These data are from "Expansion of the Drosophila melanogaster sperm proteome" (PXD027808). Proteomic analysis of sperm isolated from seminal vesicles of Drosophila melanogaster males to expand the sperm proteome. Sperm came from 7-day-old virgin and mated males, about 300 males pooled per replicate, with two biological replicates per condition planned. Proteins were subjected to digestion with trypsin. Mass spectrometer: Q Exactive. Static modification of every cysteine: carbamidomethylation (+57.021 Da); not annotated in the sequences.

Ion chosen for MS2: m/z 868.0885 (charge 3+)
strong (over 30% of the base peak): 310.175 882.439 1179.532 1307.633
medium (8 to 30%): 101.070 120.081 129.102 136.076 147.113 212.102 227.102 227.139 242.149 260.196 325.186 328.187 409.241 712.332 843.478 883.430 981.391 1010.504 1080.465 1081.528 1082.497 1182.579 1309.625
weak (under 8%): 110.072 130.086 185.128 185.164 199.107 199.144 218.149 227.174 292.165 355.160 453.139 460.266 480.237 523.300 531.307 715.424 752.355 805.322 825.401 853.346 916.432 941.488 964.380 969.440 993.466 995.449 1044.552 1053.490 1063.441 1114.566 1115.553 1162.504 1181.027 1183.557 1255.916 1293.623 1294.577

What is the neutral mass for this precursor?
A neutral mass of 2601.244 Da follows from (m/z − 1.00728) × 3.

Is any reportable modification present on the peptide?
Yes. On the peptide: oxidation on M6.

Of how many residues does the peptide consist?
Length: 23 residues.

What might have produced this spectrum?
AGFDSM[Oxidation]NELVVIQTAQGLCEYIK (99%)

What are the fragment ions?
y1	147.113
y2	260.196
y5	712.332
y7	882.439
y8	1010.504
y9	1081.528
y10	1182.579
y21^3	825.401
b9	981.391
b10	1080.465
b11	1179.532
y1-18	129.102
y1-17	130.086
y8-17	993.466
y11-17	1293.623
b9-17	964.380
b10-17	1063.441
b11-17	1162.504
a2	101.070
int VV	199.144
int IQ	242.149
imm. F	120.081
imm. Y	136.076